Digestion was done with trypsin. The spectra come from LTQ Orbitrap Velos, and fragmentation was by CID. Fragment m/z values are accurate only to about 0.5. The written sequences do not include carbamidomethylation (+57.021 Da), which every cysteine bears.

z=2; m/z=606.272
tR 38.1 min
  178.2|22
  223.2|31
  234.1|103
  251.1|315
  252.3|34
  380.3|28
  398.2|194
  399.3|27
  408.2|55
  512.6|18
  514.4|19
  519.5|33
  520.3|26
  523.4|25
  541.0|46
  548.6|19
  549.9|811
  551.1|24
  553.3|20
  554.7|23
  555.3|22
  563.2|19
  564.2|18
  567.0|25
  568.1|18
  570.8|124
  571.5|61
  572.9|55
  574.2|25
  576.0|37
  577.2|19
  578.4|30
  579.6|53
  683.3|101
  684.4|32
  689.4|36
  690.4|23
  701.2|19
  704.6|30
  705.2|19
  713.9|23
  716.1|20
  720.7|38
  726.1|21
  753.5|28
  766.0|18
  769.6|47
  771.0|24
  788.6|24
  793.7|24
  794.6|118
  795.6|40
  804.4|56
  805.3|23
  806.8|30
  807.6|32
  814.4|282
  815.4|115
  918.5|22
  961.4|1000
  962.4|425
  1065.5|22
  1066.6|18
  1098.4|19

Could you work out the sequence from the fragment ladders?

A precursor at m/z 606.272 with charge 2+ means a neutral mass of 1210.529 Da.

y series (read from the C-terminus; start 19.018, water plus a proton):
y? 408.2: +389.2 = an unassigned stretch
y? 683.3: +275.1 = maybe C(+57.02) + D, or F + K/Q, or K/Q + M(+15.99); order not shown
y? 814.4: +131.1 = M
y? 961.4: +147.0 = F
The last y ion falls 250.1 short of MH+, which corresponds to maybe H + L/I, or S + Y; order not shown

b series, N-terminal end first, starting from the mass of a proton (1.007):
b2 251.1: +250.1 = maybe H + L/I, or S + Y; order not shown
b3 398.2: +147.1 = F
b5 689.4: +291.2 = maybe C(+57.02) + M, or K/Q + Y; order not shown
b6 804.4: +115.0 = D
b7 918.5: +114.1 = N
b8 1065.5: +147.0 = F
The last b ion falls 128.0 short of MH+ minus water, which corresponds to K/Q

Across the two ladders, b 689.4 to the complement of y 683.3: 160.2 = C(+57.02)

These steps get as far as {250.1}FMCDNF(K/Q), leaving the gaps open.

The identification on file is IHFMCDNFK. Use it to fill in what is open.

250.1 = IH (calculated 250.143)
Whole peptide: calculated 1210.526 Da, measured 1210.529.

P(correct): 99%
What each peak is:
| m/z | ion |
|---|---|
| 223.2 | a2 |
| 234.1 | b2-NH3 |
| 251.1 | b2 |
| 380.3 | b3-H2O |
| 398.2 | b3 |
| 399.3 | b3 iso1 |
| 408.2 | y3 |
| 549.9 | y8²⁺ |
| 683.3 | y5 |
| 684.4 | y5 iso1 |
| 689.4 | b5 |
| 804.4 | b6 |
| 805.3 | b6 iso1 |
| 814.4 | y6 |
| 815.4 | y6 iso1 |
| 918.5 | b7 |
| 961.4 | y7 |
| 962.4 | y7 iso1 |
| 1065.5 | b8 |
| 1066.6 | b8 iso1 |